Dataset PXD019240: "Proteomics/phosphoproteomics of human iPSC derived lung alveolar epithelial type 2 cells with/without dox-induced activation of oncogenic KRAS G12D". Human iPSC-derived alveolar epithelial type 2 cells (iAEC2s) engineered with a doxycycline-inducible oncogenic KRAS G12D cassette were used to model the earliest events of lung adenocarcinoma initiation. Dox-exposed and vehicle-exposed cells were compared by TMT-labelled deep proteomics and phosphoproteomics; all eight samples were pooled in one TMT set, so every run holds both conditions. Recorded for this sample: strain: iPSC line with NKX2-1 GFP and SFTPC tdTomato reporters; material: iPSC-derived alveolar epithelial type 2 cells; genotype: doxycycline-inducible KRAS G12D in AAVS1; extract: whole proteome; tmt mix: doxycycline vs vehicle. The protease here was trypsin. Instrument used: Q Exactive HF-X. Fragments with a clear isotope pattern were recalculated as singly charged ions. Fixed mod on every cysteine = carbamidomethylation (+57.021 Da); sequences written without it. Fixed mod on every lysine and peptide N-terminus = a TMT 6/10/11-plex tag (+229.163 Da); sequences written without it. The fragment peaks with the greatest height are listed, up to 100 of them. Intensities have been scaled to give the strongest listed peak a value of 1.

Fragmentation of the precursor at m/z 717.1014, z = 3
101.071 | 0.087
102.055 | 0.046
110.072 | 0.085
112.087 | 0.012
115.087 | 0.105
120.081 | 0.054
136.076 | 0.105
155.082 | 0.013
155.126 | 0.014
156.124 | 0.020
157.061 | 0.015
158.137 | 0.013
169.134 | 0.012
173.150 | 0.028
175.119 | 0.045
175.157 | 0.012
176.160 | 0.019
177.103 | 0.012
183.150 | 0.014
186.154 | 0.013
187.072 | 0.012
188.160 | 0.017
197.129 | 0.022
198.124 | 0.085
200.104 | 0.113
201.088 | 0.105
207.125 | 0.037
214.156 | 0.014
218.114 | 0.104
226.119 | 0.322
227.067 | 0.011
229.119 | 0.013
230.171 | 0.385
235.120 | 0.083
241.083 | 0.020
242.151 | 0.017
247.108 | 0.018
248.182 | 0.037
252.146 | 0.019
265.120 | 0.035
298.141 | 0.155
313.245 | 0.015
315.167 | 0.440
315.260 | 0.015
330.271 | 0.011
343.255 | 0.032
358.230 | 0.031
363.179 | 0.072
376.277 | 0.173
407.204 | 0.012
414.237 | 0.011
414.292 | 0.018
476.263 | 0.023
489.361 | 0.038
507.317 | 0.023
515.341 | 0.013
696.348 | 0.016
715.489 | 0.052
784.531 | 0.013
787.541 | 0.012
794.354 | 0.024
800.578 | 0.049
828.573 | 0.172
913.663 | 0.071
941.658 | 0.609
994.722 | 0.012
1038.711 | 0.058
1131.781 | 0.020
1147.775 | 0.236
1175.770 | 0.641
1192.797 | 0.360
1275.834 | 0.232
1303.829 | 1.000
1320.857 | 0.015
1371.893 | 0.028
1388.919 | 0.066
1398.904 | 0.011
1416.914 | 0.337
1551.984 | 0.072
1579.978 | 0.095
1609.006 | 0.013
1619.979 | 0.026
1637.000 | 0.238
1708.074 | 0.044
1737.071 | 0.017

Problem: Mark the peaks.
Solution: 101.071 = imm(Q), 110.072 = imm(H), 136.076 = imm(Y), 169.134 = int. VP-CO, 197.129 = int. VP, 198.124 = int. PQ-CO, 200.104 = y2-H2O, 201.088 = y2-NH3, 207.125 = int. PH-CO, 214.156 = int. QL-CO, 218.114 = y2, 226.119 = int. PQ, 230.171 = tag ion, 235.120 = int. PH, 242.151 = int. QL, 298.141 = y3-NH3, 315.167 = y3, 358.230 = b1, 363.179 = int. PHQ, 414.237 = y4, 476.263 = int. LPHQ, 696.348 = int. PHQLYG, 715.489 = b2, 800.578 = a3, 828.573 = b3, 913.663 = a4, 941.658 = b4, 1038.711 = b5, 1147.775 = a6, 1175.770 = b6, 1275.834 = a7, 1303.829 = b7, 1388.919 = a8, 1398.904 = b8-H2O, 1416.914 = b8, 1551.984 = a9, 1579.978 = b9, 1609.006 = a10, 1619.979 = b10-NH3, 1637.000 = b10

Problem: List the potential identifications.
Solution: QKLLPHQLYGVVPQA (prob. 0.99)

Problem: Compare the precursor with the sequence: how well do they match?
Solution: The mass error is -0.1 ppm, as the calculated m/z is 717.1014.

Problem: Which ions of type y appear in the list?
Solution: y2, y3 and y4.